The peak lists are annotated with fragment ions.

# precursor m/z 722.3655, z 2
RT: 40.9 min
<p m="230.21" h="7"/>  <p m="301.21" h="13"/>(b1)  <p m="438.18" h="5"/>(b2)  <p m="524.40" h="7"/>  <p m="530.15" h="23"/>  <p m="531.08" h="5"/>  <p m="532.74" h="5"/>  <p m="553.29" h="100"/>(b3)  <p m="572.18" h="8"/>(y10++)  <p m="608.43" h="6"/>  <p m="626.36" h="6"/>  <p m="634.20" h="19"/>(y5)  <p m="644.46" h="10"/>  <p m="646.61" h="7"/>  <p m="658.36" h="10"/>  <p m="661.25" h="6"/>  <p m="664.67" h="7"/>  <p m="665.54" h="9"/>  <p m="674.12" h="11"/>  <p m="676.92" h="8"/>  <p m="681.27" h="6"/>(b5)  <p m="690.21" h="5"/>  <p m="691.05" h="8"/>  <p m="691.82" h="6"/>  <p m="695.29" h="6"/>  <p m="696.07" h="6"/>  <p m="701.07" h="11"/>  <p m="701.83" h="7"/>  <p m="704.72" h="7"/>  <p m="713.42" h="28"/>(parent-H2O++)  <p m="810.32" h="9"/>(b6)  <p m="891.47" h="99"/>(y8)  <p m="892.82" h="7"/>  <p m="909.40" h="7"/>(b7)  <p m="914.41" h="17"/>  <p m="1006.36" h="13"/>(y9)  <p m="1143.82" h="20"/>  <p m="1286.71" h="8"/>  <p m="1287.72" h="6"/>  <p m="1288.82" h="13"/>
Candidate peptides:
1) (tmt)-AHDGAEVC(cam)SIR 99%
Mods: a TMT 6/10/11-plex tag on the N-terminus and carbamidomethylation on C8
Monoisotopic mass: 1442.7139 Da
Precursor mass error: +1.8 ppm
Matched intensity: 55%
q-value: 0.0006
Taxon: Paratrimastix pyriformis
Measured neutral mass: 1442.716 Da
Order taken from the database: G4-A5, C8-R11

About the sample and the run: organism=Paratrimastix pyriformis. The sample: material: cells; tmt channels: differential centrifugation subcellular fractions (LOPIT). Proteins were cut into peptides with trypsin. The instrument was Orbitrap Fusion, and the fragmentation method was CID. Fragment masses are of low resolution, good to about 0.5 m/z.